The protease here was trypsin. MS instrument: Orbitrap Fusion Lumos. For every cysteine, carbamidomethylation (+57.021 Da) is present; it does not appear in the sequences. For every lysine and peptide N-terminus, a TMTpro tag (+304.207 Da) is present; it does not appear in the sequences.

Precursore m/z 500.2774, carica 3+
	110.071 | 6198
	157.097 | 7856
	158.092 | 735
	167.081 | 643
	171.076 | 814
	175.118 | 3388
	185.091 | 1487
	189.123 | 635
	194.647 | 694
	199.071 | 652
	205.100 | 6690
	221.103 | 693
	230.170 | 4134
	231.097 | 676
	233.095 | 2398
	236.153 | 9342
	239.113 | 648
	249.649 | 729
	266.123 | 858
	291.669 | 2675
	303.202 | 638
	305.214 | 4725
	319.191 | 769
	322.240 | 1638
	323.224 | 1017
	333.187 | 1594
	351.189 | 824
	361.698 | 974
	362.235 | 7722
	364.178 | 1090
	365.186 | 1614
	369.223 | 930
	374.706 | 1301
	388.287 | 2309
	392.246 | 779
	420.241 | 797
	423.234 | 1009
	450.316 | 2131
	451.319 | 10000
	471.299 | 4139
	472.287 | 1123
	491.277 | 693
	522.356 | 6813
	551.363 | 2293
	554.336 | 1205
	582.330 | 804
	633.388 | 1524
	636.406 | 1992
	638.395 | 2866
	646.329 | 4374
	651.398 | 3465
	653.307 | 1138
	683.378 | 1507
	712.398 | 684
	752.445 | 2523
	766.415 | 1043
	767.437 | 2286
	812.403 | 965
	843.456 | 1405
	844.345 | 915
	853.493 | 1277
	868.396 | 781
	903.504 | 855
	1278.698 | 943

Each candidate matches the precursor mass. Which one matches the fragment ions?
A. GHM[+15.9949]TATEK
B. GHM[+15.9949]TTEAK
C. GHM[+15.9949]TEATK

Option B. Matches (b and y ions) = 5 for A, 7 for B and 5 for C.

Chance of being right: 99%
Fragment assignments: immonium H at 110.071, tag ion at 305.214, b1+ at 362.235, b4-H2O++ at 365.186, y1+ at 451.319, a2+ at 471.299, y2+ at 522.356, b3-CH4SO+ at 582.330, y3-H2O+ at 633.388, b3+ at 646.329, y3+ at 651.398, b4-CH4SO+ at 683.378, y4+ at 752.445, y5+ at 853.493